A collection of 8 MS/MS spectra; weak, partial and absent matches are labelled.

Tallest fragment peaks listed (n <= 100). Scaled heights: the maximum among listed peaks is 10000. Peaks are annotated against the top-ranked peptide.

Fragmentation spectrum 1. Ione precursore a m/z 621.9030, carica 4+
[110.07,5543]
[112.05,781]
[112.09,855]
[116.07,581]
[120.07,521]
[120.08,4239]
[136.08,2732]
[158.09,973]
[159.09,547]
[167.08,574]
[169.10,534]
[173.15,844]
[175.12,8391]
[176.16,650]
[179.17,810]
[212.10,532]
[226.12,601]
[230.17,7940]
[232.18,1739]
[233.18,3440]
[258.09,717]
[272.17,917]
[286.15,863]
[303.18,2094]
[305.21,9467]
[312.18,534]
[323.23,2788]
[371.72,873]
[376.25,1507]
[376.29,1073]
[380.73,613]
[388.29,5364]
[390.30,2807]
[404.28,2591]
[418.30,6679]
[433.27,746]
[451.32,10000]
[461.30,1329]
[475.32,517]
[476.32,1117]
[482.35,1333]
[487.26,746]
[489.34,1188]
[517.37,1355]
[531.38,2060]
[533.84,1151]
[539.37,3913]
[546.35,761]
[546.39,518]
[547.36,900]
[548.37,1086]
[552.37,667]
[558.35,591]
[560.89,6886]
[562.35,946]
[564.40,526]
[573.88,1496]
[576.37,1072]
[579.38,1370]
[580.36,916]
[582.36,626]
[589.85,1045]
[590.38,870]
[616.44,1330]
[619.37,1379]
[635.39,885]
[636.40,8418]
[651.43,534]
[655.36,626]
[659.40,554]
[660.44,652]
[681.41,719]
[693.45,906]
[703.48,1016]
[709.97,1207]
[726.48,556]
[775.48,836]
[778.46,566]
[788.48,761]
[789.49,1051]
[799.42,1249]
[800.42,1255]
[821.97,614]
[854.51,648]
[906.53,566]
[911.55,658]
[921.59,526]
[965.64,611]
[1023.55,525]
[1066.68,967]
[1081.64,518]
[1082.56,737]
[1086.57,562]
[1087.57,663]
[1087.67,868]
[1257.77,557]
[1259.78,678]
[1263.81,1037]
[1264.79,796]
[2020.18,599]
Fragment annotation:
ion	m/z
y1	451.32
y2	580.36
y3	693.45
y7(2+)	709.97
b1	404.28
b4	1066.68
b4(2+)	533.84
b5(2+)	582.36
y2-H2O	562.35
a1	376.29
cleaved tag	305.21
Top candidate: [TMTpro]-VK[TMTpro]TEPPVK[TMTpro]LEK[TMTpro], 0.85; alternatively something unlisted, 0.15
Modifications: a TMTpro tag on the N-terminus, a TMTpro tag on K2, a TMTpro tag on K8 and a TMTpro tag on K11
Observed mass: 2483.583 Da

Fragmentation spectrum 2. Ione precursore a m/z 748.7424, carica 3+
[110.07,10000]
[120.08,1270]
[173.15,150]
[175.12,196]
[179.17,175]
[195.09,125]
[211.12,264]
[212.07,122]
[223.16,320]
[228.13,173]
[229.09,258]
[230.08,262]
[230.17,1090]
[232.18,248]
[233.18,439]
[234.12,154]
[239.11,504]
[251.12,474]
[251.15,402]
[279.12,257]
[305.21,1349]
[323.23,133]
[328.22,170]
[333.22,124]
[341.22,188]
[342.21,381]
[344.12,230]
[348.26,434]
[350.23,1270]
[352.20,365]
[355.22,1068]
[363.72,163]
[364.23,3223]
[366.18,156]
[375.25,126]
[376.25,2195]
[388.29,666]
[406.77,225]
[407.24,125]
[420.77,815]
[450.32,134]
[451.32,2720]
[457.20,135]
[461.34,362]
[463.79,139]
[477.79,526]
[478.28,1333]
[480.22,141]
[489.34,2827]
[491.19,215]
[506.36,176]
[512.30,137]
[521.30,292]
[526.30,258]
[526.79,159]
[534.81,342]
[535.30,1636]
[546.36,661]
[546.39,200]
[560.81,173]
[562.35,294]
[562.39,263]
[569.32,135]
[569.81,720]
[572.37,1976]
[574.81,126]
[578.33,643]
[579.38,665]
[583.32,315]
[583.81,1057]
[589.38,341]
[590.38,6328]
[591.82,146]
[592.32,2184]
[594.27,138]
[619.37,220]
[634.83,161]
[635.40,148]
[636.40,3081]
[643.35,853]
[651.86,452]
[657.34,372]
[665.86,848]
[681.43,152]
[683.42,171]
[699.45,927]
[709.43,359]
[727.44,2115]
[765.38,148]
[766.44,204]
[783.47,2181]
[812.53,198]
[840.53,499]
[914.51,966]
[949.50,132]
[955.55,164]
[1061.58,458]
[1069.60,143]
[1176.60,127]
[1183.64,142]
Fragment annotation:
ion	m/z
y1	451.32
y2	579.38
y3	636.40
y4	783.47
y5	914.51
y6	1061.58
b1	376.25
b2	489.34
b3	590.38
b4	727.44
b4(2+)	364.23
b5	840.53
b5(2+)	420.77
b6(2+)	477.79
b7(2+)	534.81
y2-NH3	562.35
y3-NH3	619.37
y4-NH3	766.44
b3-H2O	572.37
b4-H2O	709.43
b4-H2O(2+)	355.22
b7-NH3(2+)	526.30
b8-NH3(2+)	583.32
a1	348.26
a2	461.34
a3	562.39
a4	699.45
a5	812.53
int. TH-CO	211.12
int. HL-CO	223.16
int. LN	228.13
int. NN	229.09
int. TH	239.11
int. FM-CO	251.12
int. HL	251.15
int. FM	279.12
int. ITH	352.20
imm H	110.07
imm F	120.08
cleaved tag	305.21
Top candidate: [TMTpro]-AITHLNNNFMFGQK[TMTpro] isolated at M+1, 0.90
Modifications: a TMTpro tag on the N-terminus and a TMTpro tag on K14
Observed mass: 2243.205 Da (M+1 peak)

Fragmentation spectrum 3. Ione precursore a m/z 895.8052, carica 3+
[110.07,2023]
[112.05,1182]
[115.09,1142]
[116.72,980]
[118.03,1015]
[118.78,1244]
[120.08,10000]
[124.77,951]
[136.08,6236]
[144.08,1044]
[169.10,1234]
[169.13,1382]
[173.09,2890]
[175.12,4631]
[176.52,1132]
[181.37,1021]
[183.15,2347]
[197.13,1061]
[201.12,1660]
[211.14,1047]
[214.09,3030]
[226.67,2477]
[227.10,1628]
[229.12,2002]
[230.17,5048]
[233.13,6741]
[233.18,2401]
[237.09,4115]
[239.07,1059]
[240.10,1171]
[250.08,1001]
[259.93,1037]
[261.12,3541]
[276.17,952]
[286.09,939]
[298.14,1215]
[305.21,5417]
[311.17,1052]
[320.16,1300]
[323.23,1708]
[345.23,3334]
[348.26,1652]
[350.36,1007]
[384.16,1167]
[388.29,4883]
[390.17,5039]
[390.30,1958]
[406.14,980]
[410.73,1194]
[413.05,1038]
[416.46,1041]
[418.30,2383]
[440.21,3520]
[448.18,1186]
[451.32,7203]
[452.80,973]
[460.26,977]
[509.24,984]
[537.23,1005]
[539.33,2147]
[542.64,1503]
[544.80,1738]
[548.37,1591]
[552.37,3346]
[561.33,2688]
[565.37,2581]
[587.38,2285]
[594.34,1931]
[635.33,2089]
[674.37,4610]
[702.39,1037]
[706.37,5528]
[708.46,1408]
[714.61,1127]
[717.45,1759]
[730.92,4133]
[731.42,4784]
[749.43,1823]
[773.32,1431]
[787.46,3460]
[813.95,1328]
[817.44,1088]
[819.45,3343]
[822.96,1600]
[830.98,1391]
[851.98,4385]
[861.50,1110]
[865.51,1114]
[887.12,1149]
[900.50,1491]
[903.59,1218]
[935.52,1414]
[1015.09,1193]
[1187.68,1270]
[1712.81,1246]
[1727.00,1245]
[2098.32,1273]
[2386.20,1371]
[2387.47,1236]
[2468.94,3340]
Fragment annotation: none made
Top candidate: unassigned
Observed mass: 2684.394 Da

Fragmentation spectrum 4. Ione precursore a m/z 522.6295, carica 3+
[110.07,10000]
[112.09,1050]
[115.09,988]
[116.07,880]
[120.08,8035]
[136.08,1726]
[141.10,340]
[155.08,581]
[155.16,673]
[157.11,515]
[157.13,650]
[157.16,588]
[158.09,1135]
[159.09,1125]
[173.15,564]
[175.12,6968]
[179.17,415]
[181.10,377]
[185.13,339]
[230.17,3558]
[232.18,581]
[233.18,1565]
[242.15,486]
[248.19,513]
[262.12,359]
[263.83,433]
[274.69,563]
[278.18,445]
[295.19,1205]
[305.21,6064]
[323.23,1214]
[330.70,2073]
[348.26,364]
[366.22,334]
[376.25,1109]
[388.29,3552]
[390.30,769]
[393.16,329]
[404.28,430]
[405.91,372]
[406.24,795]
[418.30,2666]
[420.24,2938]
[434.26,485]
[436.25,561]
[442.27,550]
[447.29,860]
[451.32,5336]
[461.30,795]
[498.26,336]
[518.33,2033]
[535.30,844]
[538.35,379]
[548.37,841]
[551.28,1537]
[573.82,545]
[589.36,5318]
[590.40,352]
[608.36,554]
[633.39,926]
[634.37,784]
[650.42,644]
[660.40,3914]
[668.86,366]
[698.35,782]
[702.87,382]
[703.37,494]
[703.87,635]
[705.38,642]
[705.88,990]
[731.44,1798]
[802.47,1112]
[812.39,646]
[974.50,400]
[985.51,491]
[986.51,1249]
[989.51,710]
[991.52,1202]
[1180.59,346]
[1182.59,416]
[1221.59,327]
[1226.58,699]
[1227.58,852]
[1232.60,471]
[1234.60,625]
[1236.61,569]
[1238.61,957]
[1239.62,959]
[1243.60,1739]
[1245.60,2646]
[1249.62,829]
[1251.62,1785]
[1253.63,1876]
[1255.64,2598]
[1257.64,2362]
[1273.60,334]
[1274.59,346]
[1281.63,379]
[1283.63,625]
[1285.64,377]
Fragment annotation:
ion	m/z
y1	175.12
y6(2+)	573.82
b1	420.24
b2	551.28
b3	698.35
b4	812.39
y1-H2O	157.11
y1-NH3	158.09
y2-NH3	590.40
imm R-NH3	112.09
imm F	120.08
cleaved tag	305.21
Top candidate: [TMTpro]-DMFNFK[TMTpro]R, 0.45; alternatively something unlisted, 0.55
Observed mass: 1564.867 Da

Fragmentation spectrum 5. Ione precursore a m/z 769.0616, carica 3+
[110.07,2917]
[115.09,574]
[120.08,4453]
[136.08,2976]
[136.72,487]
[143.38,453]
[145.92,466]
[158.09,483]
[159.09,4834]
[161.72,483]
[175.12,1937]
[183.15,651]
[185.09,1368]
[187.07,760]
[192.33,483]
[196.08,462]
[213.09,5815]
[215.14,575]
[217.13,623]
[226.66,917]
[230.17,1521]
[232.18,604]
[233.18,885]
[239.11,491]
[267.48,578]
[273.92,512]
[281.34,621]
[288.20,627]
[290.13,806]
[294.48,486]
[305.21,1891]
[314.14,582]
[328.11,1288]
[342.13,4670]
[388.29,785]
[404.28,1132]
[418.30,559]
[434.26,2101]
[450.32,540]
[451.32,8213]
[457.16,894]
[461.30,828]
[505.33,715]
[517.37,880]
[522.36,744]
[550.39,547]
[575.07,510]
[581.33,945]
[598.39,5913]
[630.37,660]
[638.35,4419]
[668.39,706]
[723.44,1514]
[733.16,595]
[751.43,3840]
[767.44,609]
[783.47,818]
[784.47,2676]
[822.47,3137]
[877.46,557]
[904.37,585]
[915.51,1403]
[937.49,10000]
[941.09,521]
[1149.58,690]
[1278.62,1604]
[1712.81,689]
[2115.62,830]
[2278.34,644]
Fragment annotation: none made
Top candidate: unknown
Observed mass: 2304.163 Da

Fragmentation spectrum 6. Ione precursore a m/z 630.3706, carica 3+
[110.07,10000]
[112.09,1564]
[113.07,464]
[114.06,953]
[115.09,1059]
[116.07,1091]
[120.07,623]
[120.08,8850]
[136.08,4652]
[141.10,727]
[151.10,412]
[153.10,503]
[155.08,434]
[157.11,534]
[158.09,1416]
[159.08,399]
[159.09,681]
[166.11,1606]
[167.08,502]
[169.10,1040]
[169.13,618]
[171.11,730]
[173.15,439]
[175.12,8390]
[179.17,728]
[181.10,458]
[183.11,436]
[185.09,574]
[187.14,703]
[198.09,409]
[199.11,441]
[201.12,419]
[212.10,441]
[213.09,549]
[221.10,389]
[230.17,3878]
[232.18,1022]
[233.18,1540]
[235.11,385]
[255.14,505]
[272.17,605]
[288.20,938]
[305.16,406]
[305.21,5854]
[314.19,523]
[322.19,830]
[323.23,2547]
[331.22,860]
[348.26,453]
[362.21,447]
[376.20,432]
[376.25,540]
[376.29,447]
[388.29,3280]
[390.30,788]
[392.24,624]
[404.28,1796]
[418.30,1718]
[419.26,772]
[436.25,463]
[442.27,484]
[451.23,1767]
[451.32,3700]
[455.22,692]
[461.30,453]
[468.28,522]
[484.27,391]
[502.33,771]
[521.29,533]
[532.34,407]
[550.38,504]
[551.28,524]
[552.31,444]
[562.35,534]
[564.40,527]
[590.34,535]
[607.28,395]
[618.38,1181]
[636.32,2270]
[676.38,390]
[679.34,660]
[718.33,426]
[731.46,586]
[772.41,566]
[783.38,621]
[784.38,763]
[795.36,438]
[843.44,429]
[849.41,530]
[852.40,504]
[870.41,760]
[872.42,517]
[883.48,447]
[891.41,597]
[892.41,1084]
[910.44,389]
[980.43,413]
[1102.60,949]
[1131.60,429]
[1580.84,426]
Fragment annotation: none made
Top candidate: no confident match
Observed mass: 1888.090 Da

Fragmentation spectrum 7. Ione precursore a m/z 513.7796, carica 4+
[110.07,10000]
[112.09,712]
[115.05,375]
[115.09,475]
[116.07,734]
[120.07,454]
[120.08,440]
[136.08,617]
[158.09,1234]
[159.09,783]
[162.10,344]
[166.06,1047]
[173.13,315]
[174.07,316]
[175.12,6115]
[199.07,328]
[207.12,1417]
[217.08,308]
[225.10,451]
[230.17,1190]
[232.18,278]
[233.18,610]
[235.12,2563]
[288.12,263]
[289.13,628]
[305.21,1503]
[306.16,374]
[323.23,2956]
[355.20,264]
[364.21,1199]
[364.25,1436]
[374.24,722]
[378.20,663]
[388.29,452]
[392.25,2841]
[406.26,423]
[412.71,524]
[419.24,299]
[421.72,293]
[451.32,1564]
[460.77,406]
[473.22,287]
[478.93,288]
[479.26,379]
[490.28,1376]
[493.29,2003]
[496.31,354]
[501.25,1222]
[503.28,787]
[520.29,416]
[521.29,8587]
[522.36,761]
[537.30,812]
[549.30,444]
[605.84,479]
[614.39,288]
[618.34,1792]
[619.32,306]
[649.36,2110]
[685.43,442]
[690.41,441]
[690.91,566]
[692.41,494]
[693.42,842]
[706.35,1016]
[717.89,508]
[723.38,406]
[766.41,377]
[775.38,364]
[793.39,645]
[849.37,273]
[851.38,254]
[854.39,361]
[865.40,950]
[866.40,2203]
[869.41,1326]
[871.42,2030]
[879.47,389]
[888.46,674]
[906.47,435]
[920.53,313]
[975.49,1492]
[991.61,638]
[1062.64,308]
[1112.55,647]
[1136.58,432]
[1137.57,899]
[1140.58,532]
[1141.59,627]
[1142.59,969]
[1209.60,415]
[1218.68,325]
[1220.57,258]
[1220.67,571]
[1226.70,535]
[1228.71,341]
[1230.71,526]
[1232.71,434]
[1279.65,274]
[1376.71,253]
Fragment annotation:
ion	m/z
y1	175.12
y2	306.16
y3	419.24
y4	490.28
y5	618.34
y6(2+)	378.20
b1	406.26
b8(2+)	649.36
b9(2+)	717.89
b9(3+)	478.93
y1-NH3	158.09
y2-NH3	289.13
y7-NH3	869.41
imm H	110.07
imm R-NH3	112.09
imm Y	136.08
cleaved tag	305.21
b9(3+) 13C	479.26
Top candidate: [TMTpro]-TLTVQYRMHQAIMR, 0.70; alternatively something unlisted, 0.30
Observed mass: 2051.089 Da

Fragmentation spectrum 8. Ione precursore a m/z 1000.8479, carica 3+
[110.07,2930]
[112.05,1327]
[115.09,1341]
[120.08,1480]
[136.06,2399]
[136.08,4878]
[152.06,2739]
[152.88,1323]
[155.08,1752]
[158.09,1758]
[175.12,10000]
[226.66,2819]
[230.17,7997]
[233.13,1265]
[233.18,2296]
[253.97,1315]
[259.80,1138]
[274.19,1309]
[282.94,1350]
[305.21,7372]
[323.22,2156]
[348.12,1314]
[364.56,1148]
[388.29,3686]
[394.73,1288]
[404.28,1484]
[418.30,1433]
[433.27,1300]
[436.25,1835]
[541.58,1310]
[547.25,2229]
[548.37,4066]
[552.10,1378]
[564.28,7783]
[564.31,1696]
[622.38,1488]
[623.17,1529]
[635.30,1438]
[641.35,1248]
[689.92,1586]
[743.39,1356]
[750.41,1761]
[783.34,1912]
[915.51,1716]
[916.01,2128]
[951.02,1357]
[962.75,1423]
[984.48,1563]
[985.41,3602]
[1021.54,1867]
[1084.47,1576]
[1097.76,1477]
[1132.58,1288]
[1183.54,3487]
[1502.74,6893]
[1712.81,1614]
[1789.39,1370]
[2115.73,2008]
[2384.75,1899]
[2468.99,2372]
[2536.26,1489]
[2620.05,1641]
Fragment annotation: none made
Top candidate: not identified
Observed mass: 2999.522 Da

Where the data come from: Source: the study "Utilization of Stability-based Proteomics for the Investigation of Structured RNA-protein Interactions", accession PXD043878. The analysed material came from Homo sapiens. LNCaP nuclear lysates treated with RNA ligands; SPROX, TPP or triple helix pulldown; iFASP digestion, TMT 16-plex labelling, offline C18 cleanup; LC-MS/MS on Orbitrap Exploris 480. Conditions of this sample: strain: LNCaP; material: nuclear lysate. Enzymatic digestion was performed using trypsin. Instrument used: Orbitrap Exploris 480. Fragmentation used: HCD.